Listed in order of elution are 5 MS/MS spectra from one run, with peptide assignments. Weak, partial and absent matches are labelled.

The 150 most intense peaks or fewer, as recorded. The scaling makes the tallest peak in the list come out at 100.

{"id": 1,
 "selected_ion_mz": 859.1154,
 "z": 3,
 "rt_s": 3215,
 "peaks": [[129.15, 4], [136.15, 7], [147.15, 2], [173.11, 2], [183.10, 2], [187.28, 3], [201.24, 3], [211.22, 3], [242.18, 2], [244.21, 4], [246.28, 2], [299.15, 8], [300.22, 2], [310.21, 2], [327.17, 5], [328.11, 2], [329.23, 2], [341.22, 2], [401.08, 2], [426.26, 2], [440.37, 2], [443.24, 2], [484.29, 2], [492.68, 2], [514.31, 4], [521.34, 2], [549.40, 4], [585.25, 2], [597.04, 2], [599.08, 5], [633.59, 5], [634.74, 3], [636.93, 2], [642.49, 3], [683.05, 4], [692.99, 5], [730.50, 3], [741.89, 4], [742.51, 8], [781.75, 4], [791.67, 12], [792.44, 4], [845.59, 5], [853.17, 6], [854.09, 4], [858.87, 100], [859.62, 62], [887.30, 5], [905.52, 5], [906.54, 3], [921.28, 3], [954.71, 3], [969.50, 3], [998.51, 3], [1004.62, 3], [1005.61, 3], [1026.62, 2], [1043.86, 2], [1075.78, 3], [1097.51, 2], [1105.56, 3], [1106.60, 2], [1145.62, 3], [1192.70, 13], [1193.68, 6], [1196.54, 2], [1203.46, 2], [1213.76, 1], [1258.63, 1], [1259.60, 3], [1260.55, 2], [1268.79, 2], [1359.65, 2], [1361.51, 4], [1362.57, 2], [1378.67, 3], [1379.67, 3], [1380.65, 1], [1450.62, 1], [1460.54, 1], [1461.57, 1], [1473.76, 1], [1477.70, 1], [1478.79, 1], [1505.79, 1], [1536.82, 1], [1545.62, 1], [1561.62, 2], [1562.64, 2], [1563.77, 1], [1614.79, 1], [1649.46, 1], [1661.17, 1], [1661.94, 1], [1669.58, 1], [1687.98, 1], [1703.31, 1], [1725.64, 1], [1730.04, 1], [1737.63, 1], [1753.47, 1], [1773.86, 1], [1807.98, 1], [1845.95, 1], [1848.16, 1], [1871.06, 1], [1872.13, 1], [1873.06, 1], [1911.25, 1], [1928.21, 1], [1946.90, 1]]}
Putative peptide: SSDNRQQAPLVSVSTVSEEVSKVK with an M+1 precursor
Confidence: 99%
Other candidates: -
PTMs: none
Formula: C107H184N32O41
Bond coverage: 11 of 23
Organism: Mus musculus
Observed mass: 2574.324 Da (M+1 peak)
Fragment matches:
147.15	y(1)
246.28	y(2)
905.52	y(8)
1004.62	y(9)
1105.56	y(10)
1192.70	y(11)
597.04	y(11)++
1378.67	y(13)
1477.70	y(14)
1687.98	y(16)
887.30	b(8)
492.68	b(9)++
1097.51	b(10)
549.40	b(10)++
1196.54	b(11)
599.08	b(11)++
642.49	b(12)++
129.15	y(1)-H2O
443.24	y(4)-H2O
730.50	y(14)-H2O++
633.59	b(12)-H2O++
683.05	b(13)-H2O++
853.17	precursor-H2O+++
906.54	y(8) isotope
1106.60	y(10) isotope
1193.68	y(11) isotope
1379.67	y(13) isotope

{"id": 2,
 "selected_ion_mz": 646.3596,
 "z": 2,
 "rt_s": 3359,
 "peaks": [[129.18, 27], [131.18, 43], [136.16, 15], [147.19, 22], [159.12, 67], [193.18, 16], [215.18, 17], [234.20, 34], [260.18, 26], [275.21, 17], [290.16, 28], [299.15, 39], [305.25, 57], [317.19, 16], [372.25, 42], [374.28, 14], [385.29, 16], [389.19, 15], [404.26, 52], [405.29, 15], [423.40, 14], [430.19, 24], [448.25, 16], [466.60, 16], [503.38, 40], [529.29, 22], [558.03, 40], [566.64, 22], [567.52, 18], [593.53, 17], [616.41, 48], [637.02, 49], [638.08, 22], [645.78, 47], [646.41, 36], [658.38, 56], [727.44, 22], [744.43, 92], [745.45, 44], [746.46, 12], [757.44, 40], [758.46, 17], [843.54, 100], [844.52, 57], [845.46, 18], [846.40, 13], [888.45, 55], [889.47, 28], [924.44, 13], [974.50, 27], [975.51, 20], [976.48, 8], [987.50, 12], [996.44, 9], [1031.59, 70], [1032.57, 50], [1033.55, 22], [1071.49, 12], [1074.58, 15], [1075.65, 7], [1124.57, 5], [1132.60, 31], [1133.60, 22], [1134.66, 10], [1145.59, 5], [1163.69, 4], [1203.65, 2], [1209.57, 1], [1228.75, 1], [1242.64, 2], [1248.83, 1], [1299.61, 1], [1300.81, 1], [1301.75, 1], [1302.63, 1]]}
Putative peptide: SATGMVQLVVASK with an M+1 precursor
Confidence: 99%
Other candidates: -
PTMs: none
Formula: C55H99N15O18S
Bond coverage: 12 of 12
Organism: Mus musculus
Observed mass: 1290.705 Da (M+1 peak)
Fragment matches:
147.19	y(1)
234.20	y(2)
305.25	y(3)
404.26	y(4)
503.38	y(5)
616.41	y(6)
744.43	y(7)
843.54	y(8)
974.50	y(9)
1031.59	y(10)
1132.60	y(11)
1203.65	y(12)
159.12	b(2)
260.18	b(3)
317.19	b(4)
448.25	b(5)
129.18	y(1)-H2O
727.44	y(7)-NH3
593.53	y(12)-H2O++
299.15	b(4)-H2O
430.19	b(5)-H2O
529.29	b(6)-H2O
131.18	a(2)
637.02	precursor-H2O++
405.29	y(4) isotope
745.45	y(7) isotope
844.52	y(8) isotope
975.51	y(9) isotope
1032.57	y(10) isotope
1133.60	y(11) isotope

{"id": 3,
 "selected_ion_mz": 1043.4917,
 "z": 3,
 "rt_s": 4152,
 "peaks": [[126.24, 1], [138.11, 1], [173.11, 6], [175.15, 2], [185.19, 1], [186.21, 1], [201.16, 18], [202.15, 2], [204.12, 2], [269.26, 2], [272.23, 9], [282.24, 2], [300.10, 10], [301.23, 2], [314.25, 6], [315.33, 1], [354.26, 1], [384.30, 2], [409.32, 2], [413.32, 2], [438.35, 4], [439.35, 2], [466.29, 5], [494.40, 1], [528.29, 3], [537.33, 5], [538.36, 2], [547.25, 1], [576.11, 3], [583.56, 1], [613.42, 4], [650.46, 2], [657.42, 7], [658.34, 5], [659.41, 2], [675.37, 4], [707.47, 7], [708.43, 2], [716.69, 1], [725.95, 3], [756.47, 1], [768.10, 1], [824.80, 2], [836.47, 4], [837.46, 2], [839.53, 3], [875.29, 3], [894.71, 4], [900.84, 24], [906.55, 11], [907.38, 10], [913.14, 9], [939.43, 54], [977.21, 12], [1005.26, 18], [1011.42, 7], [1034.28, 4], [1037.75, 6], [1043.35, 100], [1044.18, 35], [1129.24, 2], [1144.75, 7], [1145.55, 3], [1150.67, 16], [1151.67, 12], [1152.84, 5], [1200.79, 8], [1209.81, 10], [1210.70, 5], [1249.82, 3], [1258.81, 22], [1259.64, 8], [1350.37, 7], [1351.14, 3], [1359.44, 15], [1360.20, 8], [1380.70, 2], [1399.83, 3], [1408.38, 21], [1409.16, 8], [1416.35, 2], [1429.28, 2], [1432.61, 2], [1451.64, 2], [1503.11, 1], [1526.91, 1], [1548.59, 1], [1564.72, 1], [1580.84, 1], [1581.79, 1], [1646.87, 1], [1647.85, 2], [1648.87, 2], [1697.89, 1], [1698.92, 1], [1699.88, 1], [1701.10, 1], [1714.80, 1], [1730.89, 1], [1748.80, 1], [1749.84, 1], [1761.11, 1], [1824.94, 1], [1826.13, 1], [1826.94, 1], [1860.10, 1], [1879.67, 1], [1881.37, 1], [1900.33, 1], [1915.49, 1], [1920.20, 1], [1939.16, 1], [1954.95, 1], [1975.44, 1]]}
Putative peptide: SLLPSDPMPSKNISLSS(+79.97)EEEAEGLAGHPR
Confidence: 55%
Other candidates: SLLPSDPMPSKNISLS(+79.97)SEEEAEGLAGHPR (prob. 40%)
Same sequence; the site is what is uncertain.
Organism: Mus musculus
Observed mass: 3127.453 Da
Fragment matches under the best match:
175.15	y(1)
272.23	y(2)
409.32	y(3)
466.29	y(4)
537.33	y(5)
269.26	y(5)++
650.46	y(6)
707.47	y(7)
354.26	y(7)++
836.47	y(8)
1548.59	y(14)
1748.80	y(16)
1144.75	y(21)++
1258.81	y(23)++
1408.38	y(26)++
977.21	y(27)+++
201.16	b(2)
314.25	b(3)
613.42	b(6)
1580.84	b(15)
900.84	y(25)-H2O+++
173.11	a(2)
939.43	y(26)+++ or y(18)-H3PO4++
1209.81	y(23)-H3PO4++ or y(22)++
1359.44	y(26)-H3PO4++ or y(25)++
1037.75	precursor-H2O+++
538.36	y(5) isotope
708.43	y(7) isotope
837.46	y(8) isotope
1581.79	b(15) isotope

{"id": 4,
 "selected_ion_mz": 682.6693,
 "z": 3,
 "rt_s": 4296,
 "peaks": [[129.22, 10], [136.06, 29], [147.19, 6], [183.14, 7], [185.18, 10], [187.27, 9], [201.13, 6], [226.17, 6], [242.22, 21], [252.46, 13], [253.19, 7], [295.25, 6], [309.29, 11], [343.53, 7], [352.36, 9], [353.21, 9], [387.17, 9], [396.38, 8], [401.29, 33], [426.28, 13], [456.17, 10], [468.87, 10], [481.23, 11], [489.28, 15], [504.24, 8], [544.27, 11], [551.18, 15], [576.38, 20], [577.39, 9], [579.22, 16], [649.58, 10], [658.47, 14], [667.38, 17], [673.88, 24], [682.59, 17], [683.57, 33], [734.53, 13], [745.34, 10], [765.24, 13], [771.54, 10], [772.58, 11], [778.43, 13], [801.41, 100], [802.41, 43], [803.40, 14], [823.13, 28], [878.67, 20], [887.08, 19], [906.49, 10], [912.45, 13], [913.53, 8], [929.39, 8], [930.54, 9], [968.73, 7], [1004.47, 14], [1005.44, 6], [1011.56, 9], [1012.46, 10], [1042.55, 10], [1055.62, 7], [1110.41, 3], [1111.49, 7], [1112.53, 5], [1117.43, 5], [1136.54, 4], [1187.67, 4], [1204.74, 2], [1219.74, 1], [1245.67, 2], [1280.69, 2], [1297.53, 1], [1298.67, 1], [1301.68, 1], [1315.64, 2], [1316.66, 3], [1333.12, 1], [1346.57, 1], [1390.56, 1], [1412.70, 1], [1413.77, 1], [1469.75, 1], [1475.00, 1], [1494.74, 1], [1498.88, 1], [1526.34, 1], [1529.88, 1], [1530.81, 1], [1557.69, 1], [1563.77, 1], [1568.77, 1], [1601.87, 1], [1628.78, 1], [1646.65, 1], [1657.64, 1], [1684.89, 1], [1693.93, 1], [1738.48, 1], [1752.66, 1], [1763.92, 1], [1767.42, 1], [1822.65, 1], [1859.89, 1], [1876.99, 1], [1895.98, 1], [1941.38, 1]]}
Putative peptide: SNS(+79.97)PLPSIQLQPQSPSASK
Confidence: 50%
Other candidates: S(+79.97)NSPLPSIQLQPQSPSASK (prob. 45%)
Same sequence; the site is what is uncertain.
Organism: Mus musculus
Observed mass: 2044.986 Da
Fragment matches under the best match:
147.19	y(1)
489.28	y(5)
576.38	y(6)
801.41	y(8)
401.29	y(8)++
929.39	y(9)
1042.55	y(10)
734.53	y(14)++
579.22	b(5)
1004.47	b(9)
1117.43	b(10)
912.45	y(9)-NH3
136.06	b(3)-H3PO4++
481.23	b(5)-H3PO4
745.34	b(7)-H2O
778.43	b(8)-H3PO4
906.49	b(9)-H3PO4
577.39	y(6) isotope
802.41	y(8) isotope
913.53	y(9)-NH3 isotope
1005.44	b(9) isotope

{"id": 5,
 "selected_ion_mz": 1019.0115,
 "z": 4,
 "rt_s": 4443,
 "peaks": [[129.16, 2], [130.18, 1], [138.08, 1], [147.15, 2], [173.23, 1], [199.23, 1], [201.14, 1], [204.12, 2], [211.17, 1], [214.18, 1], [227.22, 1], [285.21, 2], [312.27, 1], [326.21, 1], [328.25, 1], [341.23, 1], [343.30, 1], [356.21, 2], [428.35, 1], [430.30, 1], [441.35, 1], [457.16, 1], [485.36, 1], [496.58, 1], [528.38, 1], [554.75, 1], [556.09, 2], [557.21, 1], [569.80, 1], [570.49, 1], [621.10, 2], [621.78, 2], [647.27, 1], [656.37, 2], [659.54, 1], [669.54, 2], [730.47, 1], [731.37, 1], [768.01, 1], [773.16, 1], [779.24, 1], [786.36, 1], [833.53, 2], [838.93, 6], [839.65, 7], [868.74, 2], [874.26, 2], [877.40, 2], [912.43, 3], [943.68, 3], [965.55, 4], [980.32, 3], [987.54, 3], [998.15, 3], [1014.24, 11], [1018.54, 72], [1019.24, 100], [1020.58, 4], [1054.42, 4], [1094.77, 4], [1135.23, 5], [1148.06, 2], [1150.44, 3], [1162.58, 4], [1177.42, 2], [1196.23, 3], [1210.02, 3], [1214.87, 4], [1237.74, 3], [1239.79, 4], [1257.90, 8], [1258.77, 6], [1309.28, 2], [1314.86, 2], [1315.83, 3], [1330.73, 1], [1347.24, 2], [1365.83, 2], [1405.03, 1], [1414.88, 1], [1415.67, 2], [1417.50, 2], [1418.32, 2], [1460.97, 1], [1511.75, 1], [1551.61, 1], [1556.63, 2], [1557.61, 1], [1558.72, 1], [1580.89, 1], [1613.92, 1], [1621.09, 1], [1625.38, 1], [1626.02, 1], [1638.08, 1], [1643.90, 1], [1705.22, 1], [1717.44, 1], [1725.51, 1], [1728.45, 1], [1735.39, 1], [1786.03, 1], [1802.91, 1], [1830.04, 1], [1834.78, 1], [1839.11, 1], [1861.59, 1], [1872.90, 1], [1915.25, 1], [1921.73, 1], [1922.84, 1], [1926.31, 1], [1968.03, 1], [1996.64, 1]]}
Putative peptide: GGVAAEALKDPEVCTDPTQLTTHAMGVN(+0.98)IYKEGQDVALK with an M+2 precursor
Confidence: 80%
Other candidates: GGVAAEALKDPEVCTDPTQLTTHAMGVNIYKEGQDVALK with an M+3 precursor (prob. 5%)
The extra dalton could be deamidation or an isotope peak.
Organism: Mus musculus
Observed mass: 4072.017 Da (M+2 peak)
Fragment matches under the best match:
147.15	y(1)
430.30	y(4)
730.47	y(7)
987.54	y(9)
1150.44	y(10)
768.01	y(14)++
1094.77	y(20)++
1210.02	y(22)++
1257.90	y(23)++
1315.83	y(24)++
1417.50	y(26)++
1638.08	y(30)++
1135.23	y(31)+++
1196.23	y(33)+++
214.18	b(3)
285.21	b(4)
356.21	b(5)
485.36	b(6)
556.09	b(7)
669.54	b(8)
912.43	b(10)
569.80	b(12)++
1237.74	b(13)
1556.63	b(16)
1347.24	b(27)++
1405.03	b(28)++
1214.87	b(35)+++
1309.28	b(38)+++
129.16	y(1)-H2O
656.37	y(6)-NH3
1014.24	precursor-H2O++++
1557.61	b(16) isotope

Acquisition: The sample derives from Mus musculus. Experimental condition: strain: Swiss; material: brain synaptic membrane fraction; time: postnatal day 15. The digest was prepared with trypsin. Recorded with HCD fragmentation (instrument: Orbitrap Fusion). Low-resolution MS/MS; allow 0.5 m/z on fragment masses.